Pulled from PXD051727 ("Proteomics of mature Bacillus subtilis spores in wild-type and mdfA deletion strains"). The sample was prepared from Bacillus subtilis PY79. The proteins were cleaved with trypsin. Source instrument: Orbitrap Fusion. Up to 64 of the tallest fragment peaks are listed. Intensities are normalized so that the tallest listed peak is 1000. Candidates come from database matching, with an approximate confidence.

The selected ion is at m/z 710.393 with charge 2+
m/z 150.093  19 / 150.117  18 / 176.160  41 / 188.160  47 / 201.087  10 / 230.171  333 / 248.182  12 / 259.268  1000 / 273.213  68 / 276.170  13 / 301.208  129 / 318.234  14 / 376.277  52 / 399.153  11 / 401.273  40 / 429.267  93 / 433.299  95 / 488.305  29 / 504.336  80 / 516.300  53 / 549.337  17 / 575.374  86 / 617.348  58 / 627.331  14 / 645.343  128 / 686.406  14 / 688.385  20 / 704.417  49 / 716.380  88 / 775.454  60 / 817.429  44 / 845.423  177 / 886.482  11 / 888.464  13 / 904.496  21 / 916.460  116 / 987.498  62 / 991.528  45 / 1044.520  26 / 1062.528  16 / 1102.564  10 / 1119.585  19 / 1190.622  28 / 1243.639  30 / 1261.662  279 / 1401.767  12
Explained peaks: 201.087 (int. EA) | 230.171 (intact tag) | 273.213 (a1) | 301.208 (b1) | 376.277 (y1) | 401.273 (a2) | 429.267 (b2) | 433.299 (y2) | 488.305 (a3) | 504.336 (y3) | 516.300 (b3) | 575.374 (y4) | 617.348 (a4) | 627.331 (b4-H2O) | 645.343 (b4) | 686.406 (y5-H2O) | 688.385 (a5) | 704.417 (y5) | 716.380 (b5) | 775.454 (y6) | 817.429 (a6) | 845.423 (b6) | 886.482 (y7-H2O) | 888.464 (a7) | 904.496 (y7) | 916.460 (b7) | 987.498 (b8) | 991.528 (y8) | 1044.520 (b9) | 1102.564 (y9-NH3) | 1119.585 (y9)
Match: [TMT6plex]-AQSEAEAAGK[TMT6plex] (confidence 99%)
Mods: a TMT 6/10/11-plex tag on the N-terminus and a TMT 6/10/11-plex tag on K10
Molecular formula: C54[13C]8H104N14[15N]2O21
Calculated mass: 1418.7771 Da
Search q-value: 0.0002
From protein: Isocitrate dehydrogenase [NADP] (icd, P39126)
Position in protein: 269-278
Taxon: Bacillus subtilis